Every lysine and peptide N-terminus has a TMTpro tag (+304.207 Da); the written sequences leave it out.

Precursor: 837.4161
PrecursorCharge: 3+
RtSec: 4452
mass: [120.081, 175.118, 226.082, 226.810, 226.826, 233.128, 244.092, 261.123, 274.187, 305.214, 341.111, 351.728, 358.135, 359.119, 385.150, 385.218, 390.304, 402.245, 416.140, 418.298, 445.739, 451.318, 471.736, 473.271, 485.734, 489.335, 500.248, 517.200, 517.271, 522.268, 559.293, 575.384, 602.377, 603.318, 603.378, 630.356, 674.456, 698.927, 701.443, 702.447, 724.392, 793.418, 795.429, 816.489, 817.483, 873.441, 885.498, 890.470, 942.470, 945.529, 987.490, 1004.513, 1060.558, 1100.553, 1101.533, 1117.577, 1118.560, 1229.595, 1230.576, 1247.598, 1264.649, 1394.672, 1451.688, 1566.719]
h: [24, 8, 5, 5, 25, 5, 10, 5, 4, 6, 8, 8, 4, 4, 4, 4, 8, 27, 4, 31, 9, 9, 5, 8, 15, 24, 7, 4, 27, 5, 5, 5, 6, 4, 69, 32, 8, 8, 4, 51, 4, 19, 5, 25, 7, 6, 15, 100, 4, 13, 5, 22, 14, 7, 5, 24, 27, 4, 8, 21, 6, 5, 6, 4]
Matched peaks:
y1	451.318
y5	885.498
b5	724.392
b6	795.429
b7	942.470
F immonium	120.081
cleaved tag	305.214
Proposed sequence: GSFAGAM[+15.9949]GYGQFMPSSYK 90%
Chemical formula: C101[13C]14H170N22[15N]4O32S2 | Calculated mass: 2509.2267 Da | Precursor error: -0.1 ppm | Bonds covered: 5 of 17 | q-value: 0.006 | Order not fixed by the main ion series: G1-G5, G8-M13, P14-Y17

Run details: The peptides result from digestion with trypsin. Instrument = Orbitrap Fusion Lumos.